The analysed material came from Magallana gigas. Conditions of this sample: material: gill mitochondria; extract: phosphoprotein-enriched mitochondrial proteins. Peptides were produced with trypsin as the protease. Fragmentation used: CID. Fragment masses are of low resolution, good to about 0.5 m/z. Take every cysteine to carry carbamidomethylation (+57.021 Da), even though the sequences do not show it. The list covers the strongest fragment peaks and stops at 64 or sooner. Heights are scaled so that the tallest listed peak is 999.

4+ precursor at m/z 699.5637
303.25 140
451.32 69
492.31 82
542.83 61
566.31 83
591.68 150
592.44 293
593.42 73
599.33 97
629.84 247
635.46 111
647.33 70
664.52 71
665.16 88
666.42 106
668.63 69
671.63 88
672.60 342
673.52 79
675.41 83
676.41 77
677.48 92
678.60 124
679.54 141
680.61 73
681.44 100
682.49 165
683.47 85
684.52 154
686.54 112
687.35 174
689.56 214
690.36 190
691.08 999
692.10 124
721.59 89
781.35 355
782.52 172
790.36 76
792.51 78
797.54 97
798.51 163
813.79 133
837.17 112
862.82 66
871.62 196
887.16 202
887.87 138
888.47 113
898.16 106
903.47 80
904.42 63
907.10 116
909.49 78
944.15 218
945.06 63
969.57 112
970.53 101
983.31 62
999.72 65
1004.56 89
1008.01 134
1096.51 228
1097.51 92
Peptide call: CQIHEEWAEGKEEM[Oxidation]LQSQDYLR
Confidence: high, 99%
Calculated mass: 2794.2327 Da
Error: -2.5 ppm
Explained intensity: 30%
Bonds covered: 8 of 21
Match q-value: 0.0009
Source protein: Alpha-actinin, sarcomeric (CGI_10003110, K1RH58)
Residues: 392-413
Protein's organism: Magallana gigas
Order not fixed by the main ion series: C1-W7, G10-E13, M14-L15, S17-Q18, Y20-R22
Peaks accounted for: 451.32 is y3, 492.31 is b7²⁺, 566.31 is y4, 592.44 is b9²⁺, 629.84 is b15³⁺, 672.60 is b16³⁺, 781.35 is y6, 782.52 is y6 13C, 813.79 is b13²⁺, 871.62 is y14²⁺, 907.10 is y15²⁺, 909.49 is y7, 944.15 is b15²⁺, 983.31 is b7, 1004.56 is y8-H2O, 1008.01 is b16²⁺